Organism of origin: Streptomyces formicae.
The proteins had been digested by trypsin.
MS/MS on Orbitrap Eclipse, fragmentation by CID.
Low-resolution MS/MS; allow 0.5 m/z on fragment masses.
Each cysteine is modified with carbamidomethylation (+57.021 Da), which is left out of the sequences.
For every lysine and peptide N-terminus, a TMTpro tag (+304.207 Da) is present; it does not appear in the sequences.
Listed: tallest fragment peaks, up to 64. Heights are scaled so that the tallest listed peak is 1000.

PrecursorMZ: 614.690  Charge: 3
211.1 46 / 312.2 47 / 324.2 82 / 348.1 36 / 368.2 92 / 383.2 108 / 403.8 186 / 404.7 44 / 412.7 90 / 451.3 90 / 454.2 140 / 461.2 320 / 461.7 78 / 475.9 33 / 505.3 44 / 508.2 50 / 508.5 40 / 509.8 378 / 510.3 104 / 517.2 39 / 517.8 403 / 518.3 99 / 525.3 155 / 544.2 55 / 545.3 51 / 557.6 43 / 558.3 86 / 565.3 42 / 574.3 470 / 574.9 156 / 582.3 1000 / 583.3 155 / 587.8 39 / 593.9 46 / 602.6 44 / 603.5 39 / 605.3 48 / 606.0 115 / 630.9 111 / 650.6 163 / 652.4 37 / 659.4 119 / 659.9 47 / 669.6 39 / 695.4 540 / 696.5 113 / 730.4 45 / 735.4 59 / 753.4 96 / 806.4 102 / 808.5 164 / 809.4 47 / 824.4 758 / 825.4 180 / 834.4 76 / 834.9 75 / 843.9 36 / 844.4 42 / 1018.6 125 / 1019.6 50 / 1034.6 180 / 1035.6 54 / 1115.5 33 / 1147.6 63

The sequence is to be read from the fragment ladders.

From precursor m/z 614.690 and charge 3+, the neutral mass comes to 1841.048 Da.

Start at 19.018 (water plus a proton) and follow the y series from the C-terminus:
y2 312.2: +293.2 = a mass that would fit H + R
y3 383.2: +71.0 = A
y4 454.2: +71.0 = A
y5 525.3: +71.1 = A
y6 582.3: +57.0 = G
y7 695.4: +113.1 = L/I
y8 808.5: +113.1 = L/I
y10 1018.6: +210.1 = a mass that would fit L/I + P
MH+ exceeds the last y ion by 823.5, corresponding to a mass that would fit K(+304.21) + S, after taking off the terminal +304.21

b-ion series, N-terminus onward, starting at 1.007 (a proton):
b2 505.3: +504.3 = a mass that would fit A + E, or L/I + S, or T + V, after taking off the terminal +304.21
b3 652.4: +147.1 = F
b4 753.4: +101.0 = T
b5 824.4: +71.0 = A
b7 1034.6: +210.2 = a mass that would fit L/I + P
b8 1147.6: +113.0 = L/I

Partial sequence: <504.3>FTA<210.2>LLGAAA<293.2>. I and L are not distinguished.

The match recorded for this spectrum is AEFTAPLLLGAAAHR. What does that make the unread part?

504.3: (tmtpro)-AE, 504.287 by calculation
210.2: PL, 210.137 by calculation
293.2: HR, 293.160 by calculation
Calculated mass 1841.048 Da; observed 1841.048 Da.

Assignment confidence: 99%
Ion assignments: 312.2 -> y2, 383.2 -> y3, 412.7 -> b5^2, 454.2 -> y4, 461.2 -> y9^2, 505.3 -> b2, 509.8 -> y10^2, 517.8 -> b7^2, 525.3 -> y5, 574.3 -> b8^2, 582.3 -> y6, 583.3 -> y6 M+1, 630.9 -> b9^2, 650.6 -> b10-18^2, 652.4 -> b3, 659.4 -> b10^2, 669.6 -> y13^2, 695.4 -> y7, 696.5 -> y7 M+1, 730.4 -> b12^2, 735.4 -> b4-18, 753.4 -> b4, 806.4 -> b5-18, 808.5 -> y8, 809.4 -> y8 M+1, 824.4 -> b5, 825.4 -> b5 M+1, 834.4 -> b14^2, 1018.6 -> y10, 1019.6 -> y10 M+1, 1034.6 -> b7, 1035.6 -> b7 M+1, 1147.6 -> b8